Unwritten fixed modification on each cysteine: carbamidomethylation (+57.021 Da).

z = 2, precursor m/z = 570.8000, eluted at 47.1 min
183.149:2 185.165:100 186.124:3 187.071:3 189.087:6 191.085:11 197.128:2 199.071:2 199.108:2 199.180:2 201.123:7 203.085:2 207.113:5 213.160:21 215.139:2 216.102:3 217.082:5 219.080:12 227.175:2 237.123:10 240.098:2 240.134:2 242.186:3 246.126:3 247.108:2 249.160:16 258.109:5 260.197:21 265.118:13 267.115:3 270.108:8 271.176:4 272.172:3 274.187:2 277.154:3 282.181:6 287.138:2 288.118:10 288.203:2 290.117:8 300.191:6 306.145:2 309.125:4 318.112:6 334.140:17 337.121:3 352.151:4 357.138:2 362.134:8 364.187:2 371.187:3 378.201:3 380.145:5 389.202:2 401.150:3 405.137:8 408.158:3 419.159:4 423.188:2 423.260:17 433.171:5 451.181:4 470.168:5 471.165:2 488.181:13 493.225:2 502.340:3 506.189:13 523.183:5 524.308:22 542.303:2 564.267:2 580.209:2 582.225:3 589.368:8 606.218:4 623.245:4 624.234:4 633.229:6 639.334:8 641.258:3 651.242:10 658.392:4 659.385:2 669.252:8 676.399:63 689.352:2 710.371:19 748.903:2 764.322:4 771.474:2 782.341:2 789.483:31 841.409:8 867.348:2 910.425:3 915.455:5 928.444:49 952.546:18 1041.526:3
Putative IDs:
1. VISMADTYLK - high
Theoretical neutral mass: 1139.5896 Da; Error: -3.7 ppm; Intensity explained: 44%; Bonds covered: 8 of 9; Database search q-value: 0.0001; Protein: Dynein heavy chain, cytoplasmic (LMXM_25_0980, E9AXH6); Location: 4409-4418; Order not shown by the fragments: L9-K10
Identified fragments: a2 at 185.165 | b2 at 213.160 | y2-H2O at 242.186 | y2 at 260.197 | int. ADT-H2O at 270.108 | b3-H2O at 282.181 | int. ADT at 288.118 | int. SMA at 290.117 | b3 at 300.191 | int. MAD at 318.112 | int. DTY-H2O at 362.134 | int. TYL at 378.201 | int. DTY at 380.145 | int. MADT at 419.159 | y3 at 423.260 | int. ADTY at 451.181 | int. DTYL at 493.225 | y4 at 524.308 | y5 at 639.334 | y6 at 710.371 | y7 at 841.409 | y8-H2O at 910.425 | y8 at 928.444 | y9 at 1041.526

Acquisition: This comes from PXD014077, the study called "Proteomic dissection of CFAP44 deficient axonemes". Source organism: Leishmania mexicana MHOM/GT/2001/U1103. Proteins were subjected to digestion with trypsin. Instrument: Q Exactive, HCD.